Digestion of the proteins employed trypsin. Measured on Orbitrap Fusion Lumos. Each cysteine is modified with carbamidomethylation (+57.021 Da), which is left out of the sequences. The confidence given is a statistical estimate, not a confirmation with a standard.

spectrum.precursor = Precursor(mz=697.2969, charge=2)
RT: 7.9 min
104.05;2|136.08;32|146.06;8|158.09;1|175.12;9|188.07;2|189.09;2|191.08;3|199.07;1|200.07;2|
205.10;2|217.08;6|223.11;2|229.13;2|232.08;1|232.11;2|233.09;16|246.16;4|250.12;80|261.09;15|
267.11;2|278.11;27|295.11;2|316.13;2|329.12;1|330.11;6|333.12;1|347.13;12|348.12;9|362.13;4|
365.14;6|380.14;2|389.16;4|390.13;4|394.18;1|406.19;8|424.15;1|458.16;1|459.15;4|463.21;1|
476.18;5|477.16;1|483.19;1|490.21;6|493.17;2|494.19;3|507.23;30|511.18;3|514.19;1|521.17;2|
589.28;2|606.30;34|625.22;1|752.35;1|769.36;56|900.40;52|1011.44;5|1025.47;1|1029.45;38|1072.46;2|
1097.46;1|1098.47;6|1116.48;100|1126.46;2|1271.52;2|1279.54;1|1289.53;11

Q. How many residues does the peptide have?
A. Residue count: 11.

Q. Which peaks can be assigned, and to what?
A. 175.12: y1, 246.16: y2, 406.19: y3, 507.23: y4, 606.30: y5, 769.36: y6, 900.40: y7, 1029.45: y8, 1116.48: y9, 1279.54: y10, 278.11: b2, 365.14: b3, 494.19: b4, 625.22: b5, 158.09: y1-NH3, 229.13: y2-NH3, 389.16: y3-NH3, 490.21: y4-NH3, 589.28: y5-NH3, 752.35: y6-NH3, 1011.44: y8-H2O, 1098.47: y9-H2O, 261.09: b2-NH3, 347.13: b3-H2O, 348.12: b3-NH3, 476.18: b4-H2O, 477.16: b4-NH3, 250.12: a2, 189.09: internal SE-CO, 199.07: internal SE-H2O, 217.08: internal SE, 267.11: internal MY-CO, 295.11: internal MY, 333.12: internal TCA, 362.13: internal YSE-H2O, 380.14: internal YSE, 394.18: internal MYV, 424.15: internal EMY, 511.18: internal YSEM, 104.05: Imm-M, 136.08: Imm-Y

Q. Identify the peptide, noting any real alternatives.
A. NYSEMYVTCAR [99%]